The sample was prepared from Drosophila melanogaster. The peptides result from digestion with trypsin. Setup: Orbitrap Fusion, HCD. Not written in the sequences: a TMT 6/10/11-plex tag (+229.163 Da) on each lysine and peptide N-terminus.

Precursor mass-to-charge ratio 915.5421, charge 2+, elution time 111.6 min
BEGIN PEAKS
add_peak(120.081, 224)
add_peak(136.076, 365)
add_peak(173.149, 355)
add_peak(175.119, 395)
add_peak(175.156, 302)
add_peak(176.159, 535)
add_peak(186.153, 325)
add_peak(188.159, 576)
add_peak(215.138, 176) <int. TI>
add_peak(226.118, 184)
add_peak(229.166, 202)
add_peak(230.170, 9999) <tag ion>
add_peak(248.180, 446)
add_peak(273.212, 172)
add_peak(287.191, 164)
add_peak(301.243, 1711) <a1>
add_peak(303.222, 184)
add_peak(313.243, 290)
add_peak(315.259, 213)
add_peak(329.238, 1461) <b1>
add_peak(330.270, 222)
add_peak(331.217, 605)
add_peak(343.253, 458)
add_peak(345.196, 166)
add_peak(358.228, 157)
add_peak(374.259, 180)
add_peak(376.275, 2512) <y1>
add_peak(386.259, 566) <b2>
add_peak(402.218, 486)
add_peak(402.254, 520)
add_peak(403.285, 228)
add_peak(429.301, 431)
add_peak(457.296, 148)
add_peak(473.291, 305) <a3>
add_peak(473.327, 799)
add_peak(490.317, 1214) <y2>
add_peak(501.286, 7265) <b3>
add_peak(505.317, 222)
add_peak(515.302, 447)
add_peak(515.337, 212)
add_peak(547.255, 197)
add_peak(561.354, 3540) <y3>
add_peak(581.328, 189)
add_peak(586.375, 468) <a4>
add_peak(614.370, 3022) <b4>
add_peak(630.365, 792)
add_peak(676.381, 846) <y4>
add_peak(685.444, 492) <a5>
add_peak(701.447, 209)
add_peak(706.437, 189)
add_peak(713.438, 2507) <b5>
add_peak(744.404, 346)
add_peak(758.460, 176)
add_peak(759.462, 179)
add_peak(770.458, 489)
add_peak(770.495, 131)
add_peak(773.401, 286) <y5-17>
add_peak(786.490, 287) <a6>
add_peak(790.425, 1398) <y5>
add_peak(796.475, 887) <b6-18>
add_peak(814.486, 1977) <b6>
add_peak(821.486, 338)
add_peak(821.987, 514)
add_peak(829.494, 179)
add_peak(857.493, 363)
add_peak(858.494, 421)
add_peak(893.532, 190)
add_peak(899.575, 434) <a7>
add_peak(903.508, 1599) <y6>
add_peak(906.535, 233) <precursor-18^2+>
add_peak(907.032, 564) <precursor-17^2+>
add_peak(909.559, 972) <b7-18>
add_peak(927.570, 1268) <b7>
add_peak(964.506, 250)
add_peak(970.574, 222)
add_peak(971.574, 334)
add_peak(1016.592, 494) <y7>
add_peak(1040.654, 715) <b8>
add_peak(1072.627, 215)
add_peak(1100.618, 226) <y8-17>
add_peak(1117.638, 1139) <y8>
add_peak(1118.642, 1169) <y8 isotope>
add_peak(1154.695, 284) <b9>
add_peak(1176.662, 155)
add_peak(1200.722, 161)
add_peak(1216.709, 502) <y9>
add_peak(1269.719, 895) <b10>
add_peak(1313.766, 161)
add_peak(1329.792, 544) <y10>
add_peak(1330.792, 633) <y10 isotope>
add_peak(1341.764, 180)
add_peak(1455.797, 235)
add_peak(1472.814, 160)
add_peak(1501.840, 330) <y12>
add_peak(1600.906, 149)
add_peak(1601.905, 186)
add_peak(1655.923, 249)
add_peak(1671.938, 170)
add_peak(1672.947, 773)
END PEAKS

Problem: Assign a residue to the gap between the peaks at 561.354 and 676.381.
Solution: The gap amounts to 115.027; the matching residue is aspartate (D) at residue mass 115.027.

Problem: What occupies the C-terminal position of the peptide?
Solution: The residue is lysine (K).

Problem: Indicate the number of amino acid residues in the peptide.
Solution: Length: 13 residues.

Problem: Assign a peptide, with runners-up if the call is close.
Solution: VGDLVTIINDANK (confidence 99%)

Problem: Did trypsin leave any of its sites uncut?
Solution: Zero.

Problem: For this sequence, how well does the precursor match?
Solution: The error is +1.8 ppm, given a calculated m/z of 915.5405.

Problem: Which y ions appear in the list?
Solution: y1, y2, y3, y4, y5, y6, y7, y8, y9, y10 and y12.

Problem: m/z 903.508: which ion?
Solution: That's y6 at m/z 903.508, in other words the last 6 residues (INDANK), charge 1+.